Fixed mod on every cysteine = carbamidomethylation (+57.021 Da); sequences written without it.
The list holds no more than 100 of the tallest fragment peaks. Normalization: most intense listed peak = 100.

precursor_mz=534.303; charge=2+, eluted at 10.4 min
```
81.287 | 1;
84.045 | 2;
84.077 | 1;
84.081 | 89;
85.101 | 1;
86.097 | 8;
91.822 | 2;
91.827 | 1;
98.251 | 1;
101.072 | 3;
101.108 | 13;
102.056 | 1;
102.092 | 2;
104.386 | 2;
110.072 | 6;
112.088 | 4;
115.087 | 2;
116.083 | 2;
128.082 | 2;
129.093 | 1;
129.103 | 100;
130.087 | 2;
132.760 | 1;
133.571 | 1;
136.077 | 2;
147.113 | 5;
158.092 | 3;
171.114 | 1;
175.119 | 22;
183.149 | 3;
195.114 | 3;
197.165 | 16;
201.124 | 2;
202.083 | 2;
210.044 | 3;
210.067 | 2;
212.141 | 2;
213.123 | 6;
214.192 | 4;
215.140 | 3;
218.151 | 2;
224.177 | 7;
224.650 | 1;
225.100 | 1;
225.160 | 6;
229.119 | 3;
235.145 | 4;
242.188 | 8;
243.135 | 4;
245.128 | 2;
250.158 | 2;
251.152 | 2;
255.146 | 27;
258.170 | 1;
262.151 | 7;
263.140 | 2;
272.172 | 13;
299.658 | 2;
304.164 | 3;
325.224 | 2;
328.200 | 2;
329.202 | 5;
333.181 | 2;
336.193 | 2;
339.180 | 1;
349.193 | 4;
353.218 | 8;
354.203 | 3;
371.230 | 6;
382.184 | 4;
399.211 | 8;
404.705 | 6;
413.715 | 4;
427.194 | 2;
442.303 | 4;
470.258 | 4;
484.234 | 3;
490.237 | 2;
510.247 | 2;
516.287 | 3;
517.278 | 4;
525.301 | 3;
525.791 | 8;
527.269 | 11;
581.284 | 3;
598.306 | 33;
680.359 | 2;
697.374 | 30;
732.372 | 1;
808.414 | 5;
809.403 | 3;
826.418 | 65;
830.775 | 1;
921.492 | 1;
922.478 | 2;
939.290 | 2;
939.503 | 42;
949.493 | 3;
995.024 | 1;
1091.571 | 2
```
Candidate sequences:
#1 KLEVAQHSR (confident)
Calculated monoisotopic mass: 1066.5883 Da; Matched intensity: 63%; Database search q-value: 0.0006; Protein: Large ribosomal subunit protein eL43 (rpl-37A, Q9U2A8); Residues: 28-36; Organism: Caenorhabditis elegans
Fragment ions: [(84.045, "imm E-H2O"), (84.081, "imm K-NH3"), (86.097, "imm L/I"), (101.072, "imm Q"), (101.108, "a1"), (102.056, "imm E"), (110.072, "imm H"), (112.088, "imm R-NH3"), (158.092, "y1-NH3"), (171.114, "int. VA"), (175.119, "y1"), (201.124, "int. EV-CO"), (214.192, "a2"), (215.140, "int. LE-CO"), (224.177, "b2-H2O"), (225.100, "int. HS"), (225.160, "b2-NH3"), (229.119, "int. EV"), (242.188, "b2"), (243.135, "int. LE"), (245.128, "y2-NH3"), (262.151, "y2"), (299.658, "y5++"), (349.193, "y6++"), (353.218, "b3-H2O"), (354.203, "b3-NH3"), (371.230, "b3"), (382.184, "y3-NH3"), (399.211, "y3"), (404.705, "y7-H2O++"), (413.715, "y7++"), (470.258, "y8++"), (510.247, "y4-NH3"), (525.301, "prec-H2O++"), (525.791, "prec-NH3++"), (527.269, "y4"), (581.284, "y5-NH3"), (598.306, "y5"), (697.374, "y6"), (808.414, "y7-H2O"), (809.403, "y7-NH3"), (826.418, "y7"), (921.492, "y8-H2O"), (922.478, "y8-NH3"), (939.503, "y8")]

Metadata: The study's record names Caenorhabditis elegans and Homo sapiens. Protein digestion was performed with trypsin. MS instrument: Q Exactive HF | fragmentation: HCD.